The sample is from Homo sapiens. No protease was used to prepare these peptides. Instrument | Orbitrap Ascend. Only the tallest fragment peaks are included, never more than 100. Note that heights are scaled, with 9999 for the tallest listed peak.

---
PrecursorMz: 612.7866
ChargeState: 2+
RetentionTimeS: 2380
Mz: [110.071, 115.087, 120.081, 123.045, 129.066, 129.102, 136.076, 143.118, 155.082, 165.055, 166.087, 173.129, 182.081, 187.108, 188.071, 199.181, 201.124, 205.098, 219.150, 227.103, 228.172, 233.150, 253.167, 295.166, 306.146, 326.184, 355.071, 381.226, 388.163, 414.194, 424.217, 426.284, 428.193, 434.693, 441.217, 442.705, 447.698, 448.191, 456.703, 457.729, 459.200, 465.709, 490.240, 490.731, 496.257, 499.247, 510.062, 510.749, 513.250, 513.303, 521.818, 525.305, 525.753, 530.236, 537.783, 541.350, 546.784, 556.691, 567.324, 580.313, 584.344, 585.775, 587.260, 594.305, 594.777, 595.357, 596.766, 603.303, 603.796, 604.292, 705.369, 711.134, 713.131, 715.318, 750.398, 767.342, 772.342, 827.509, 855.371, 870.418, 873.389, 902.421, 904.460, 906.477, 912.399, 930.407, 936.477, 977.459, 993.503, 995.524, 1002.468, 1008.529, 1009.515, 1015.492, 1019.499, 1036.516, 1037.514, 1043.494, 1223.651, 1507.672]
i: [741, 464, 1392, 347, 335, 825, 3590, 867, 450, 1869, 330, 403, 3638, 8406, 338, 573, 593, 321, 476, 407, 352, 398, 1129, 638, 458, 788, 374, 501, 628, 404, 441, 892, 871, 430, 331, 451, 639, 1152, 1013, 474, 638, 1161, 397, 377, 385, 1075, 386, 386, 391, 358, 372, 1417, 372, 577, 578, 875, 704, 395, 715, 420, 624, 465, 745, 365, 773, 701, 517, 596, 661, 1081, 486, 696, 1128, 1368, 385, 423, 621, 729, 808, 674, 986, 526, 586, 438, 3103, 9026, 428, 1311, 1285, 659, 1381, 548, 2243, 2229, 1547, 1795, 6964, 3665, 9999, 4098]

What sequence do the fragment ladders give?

Neutral mass 1223.559 Da (precursor m/z 612.7866, 2+).

Beginning at a proton (1.007), read the b ions from the N-terminus:
b(n) 388.163: +387.156 = a stretch that the mass alone does not identify
b(n) 459.200: +71.037 = A
b(n) 530.236: +71.036 = A
b(n) 587.260: +57.024 = G
b(n) 715.318: +128.058 = Q
b(n) 772.342: +57.024 = G
b(n) 873.389: +101.047 = T
b(n) 930.407: +57.018 = G
b(n) 1043.494: +113.087 = L/I
Subtracting water and the last b ion from MH+: 163.06 = Y

From these steps alone: [387.156]AAGQGTGLY. L stands for leucine or isoleucine, which have the same mass.

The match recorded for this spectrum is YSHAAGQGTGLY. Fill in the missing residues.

387.156 Da is YSH, whose residues add up to 387.154.
Total: 1223.557 Da calculated, 1223.559 Da from the precursor.

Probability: 0.99
Peak identities: 182.081: y1; 295.166: y2; 388.163: b3; 459.200: b4; 530.236: b5; 587.260: b6; 715.318: b7; 772.342: b8; 873.389: b9; 930.407: b10; 465.709: b10++; 1043.494: b11; 855.371: b9-H2O; 428.193: b9-H2O++; 912.399: b10-H2O; 456.703: b10-H2O++; 513.250: b11-H2O++; 902.421: a10; 1015.492: a11; 110.071: Imm-H; 136.076: Imm-Y